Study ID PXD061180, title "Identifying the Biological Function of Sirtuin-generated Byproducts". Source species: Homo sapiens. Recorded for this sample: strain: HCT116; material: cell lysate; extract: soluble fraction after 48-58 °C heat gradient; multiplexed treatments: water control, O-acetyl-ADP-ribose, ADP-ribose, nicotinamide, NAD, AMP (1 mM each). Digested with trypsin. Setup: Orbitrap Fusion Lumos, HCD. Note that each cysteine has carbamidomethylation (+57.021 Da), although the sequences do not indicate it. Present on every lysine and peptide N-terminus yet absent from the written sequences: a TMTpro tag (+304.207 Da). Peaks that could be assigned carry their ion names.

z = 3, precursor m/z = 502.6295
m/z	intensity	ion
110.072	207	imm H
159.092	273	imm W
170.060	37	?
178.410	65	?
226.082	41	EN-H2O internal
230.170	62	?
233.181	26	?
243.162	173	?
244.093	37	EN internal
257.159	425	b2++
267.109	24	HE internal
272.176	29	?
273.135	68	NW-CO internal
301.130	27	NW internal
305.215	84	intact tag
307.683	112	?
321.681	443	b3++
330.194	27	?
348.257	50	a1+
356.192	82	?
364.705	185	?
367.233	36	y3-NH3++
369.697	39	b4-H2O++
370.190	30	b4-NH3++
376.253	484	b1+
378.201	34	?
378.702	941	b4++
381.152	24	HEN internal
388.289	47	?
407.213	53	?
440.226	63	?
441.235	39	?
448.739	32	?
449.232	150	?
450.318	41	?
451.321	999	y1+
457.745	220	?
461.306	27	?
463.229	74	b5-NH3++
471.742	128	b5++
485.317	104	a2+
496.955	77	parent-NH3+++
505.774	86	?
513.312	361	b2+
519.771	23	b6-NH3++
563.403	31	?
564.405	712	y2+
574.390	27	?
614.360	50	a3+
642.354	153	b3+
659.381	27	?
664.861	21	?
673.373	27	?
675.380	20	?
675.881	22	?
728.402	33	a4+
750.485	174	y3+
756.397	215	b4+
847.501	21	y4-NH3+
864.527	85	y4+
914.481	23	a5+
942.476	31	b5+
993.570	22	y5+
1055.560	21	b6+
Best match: AHENWLK (prob. 0.99)
Modifications: only the fixed ones | Error: +1.3 ppm | Bond coverage: 6 of 6 | Protein: Transport and Golgi organization protein 1 homolog (MIA3, Q5JRA6) | Position in protein: 1598-1604 | Order not fixed by the main ion series: none